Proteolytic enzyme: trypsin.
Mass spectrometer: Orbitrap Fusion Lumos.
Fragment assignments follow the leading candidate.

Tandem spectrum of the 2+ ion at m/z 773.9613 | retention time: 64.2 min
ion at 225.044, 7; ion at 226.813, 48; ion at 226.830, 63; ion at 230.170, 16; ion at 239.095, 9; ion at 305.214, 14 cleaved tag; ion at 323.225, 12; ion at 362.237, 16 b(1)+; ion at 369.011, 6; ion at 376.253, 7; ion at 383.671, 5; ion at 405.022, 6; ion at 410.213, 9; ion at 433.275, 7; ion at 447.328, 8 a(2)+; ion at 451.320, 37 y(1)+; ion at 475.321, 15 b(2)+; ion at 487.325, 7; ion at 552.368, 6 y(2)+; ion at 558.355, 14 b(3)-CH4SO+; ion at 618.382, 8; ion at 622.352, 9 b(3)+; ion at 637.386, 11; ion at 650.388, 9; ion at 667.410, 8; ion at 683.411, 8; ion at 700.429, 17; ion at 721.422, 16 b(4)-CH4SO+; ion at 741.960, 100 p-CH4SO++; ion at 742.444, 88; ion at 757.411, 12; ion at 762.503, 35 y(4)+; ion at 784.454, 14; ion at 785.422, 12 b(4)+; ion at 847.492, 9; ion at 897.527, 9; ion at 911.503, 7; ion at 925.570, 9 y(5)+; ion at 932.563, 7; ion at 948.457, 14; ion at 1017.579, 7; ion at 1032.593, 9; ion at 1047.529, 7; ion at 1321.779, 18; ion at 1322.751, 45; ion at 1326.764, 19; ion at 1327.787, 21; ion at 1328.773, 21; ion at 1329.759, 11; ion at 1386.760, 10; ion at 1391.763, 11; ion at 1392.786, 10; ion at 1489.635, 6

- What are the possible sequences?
    (tmtpro)-GIM(ox)YPLTK(tmtpro), 99%

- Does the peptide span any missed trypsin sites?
  Zero missed sites.

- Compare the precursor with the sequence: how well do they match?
  Error -0.3 ppm vs. calculated m/z 773.9616.

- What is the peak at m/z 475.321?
  At m/z 475.321: b(2)+, corresponding to the first 2 residues (GI), charge 1+.